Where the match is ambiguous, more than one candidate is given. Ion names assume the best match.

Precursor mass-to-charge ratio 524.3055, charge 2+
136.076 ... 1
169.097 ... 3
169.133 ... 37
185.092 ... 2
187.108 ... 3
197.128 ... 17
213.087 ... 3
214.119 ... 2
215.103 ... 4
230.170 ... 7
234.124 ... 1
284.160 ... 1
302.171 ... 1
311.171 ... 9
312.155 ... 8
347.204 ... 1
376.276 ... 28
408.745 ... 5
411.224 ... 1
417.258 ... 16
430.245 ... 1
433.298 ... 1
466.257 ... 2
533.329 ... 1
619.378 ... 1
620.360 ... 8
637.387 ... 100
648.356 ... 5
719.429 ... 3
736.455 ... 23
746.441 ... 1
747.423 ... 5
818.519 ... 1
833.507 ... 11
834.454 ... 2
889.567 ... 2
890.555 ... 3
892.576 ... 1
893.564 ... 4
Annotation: 376.276 -> y(1); 637.387 -> y(3); 736.455 -> y(4); 833.507 -> y(5); 417.258 -> y(5)++; 215.103 -> b(2); 312.155 -> b(3); 411.224 -> b(4); 619.378 -> y(3)-H2O; 620.360 -> y(3)-NH3; 719.429 -> y(4)-NH3; 408.745 -> y(5)-NH3++; 466.257 -> y(6)-NH3++; 187.108 -> a(2); 284.160 -> a(3); 169.133 -> internal PV-CO; 185.092 -> internal DP-CO; 197.128 -> internal PV; 213.087 -> internal DP; 214.119 -> internal VN; 311.171 -> internal PVN; 230.170 -> whole tag
Candidates, best first: {"VDPVNFK[TMT6plex]": "90%"}
Mods: a TMT 6/10/11-plex tag on K7
Molecular formula: C46[13C]4H79N10[15N]O13
Calculated monoisotopic mass: 1046.5963 Da
Error: +0.1 ppm
Explained intensity: 89%
Bonds covered: 4 of 6
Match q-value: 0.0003
Precursor neutral mass: 1046.596 Da
Order not shown by the fragments: V1-D2, N5-F6

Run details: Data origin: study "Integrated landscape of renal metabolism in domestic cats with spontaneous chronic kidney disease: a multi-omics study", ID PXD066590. This one is from Felis catus. The protease used was trypsin. Instrument used: Orbitrap Fusion Lumos.